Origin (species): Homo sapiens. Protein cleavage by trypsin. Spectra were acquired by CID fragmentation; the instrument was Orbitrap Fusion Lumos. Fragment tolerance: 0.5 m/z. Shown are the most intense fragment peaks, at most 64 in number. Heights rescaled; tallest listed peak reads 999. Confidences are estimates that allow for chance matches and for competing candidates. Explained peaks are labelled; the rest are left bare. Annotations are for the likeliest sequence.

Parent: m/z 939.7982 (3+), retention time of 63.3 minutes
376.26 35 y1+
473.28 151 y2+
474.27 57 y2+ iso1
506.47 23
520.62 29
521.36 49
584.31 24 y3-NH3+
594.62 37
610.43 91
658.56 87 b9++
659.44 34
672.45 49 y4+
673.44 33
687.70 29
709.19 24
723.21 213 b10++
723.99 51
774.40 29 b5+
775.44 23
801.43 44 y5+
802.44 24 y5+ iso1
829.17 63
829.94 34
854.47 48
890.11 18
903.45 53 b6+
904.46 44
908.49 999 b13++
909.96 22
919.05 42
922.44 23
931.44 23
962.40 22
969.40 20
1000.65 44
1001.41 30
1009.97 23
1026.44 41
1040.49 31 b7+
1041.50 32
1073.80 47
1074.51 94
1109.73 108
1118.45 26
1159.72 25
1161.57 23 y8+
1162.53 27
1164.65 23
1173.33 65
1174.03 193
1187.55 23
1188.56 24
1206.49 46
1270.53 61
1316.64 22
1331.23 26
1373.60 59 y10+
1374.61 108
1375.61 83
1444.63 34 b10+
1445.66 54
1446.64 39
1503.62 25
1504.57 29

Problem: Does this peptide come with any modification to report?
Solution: Yes. What should be reported: a TMT 6/10/11-plex tag on the N-terminus, carbamidomethylation on C13 and a TMT 6/10/11-plex tag on K20.

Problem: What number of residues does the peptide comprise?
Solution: Residue count: 20.

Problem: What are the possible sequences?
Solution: [TMT6plex]-TLSNEEHFQEPDC[Carbamidomethyl]SLEAQPK[TMT6plex]
Estimated confidence: near certain
Competing matches: none found